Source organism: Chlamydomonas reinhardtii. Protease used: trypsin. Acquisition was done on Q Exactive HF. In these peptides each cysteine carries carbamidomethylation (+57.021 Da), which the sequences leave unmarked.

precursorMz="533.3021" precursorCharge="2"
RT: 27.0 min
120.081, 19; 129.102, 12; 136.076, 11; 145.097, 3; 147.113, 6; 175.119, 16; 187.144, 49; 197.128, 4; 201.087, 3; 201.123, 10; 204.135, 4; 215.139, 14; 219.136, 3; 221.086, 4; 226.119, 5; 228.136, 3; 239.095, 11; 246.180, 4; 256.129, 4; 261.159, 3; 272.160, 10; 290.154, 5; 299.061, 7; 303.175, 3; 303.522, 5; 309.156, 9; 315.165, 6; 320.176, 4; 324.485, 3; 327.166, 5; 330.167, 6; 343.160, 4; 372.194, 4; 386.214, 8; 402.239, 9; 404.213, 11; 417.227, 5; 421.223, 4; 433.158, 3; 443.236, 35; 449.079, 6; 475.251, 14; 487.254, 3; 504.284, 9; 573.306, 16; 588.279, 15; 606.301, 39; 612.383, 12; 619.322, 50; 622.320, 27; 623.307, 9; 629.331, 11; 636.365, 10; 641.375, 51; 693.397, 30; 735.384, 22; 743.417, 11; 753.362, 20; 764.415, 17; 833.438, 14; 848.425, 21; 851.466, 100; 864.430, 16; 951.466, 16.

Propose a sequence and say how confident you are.
TLGTGGFSVVK [near certain]

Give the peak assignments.
imm F = 120.081 | y1-H2O = 129.102 | y1 = 147.113 | a2 = 187.144 | b2-H2O = 197.128 | b2 = 215.139 | y2 = 246.180 | b3 = 272.160 | y9-H2O^2 = 417.227 | b6 = 487.254 | y6 = 636.365 | y7 = 693.397 | y9-H2O = 833.438 | y9 = 851.466

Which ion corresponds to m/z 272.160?
m/z 272.160, ion b3, the first 3 residues (TLG), charge 1+.

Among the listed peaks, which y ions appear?
y1, y2, y6, y7 and y9.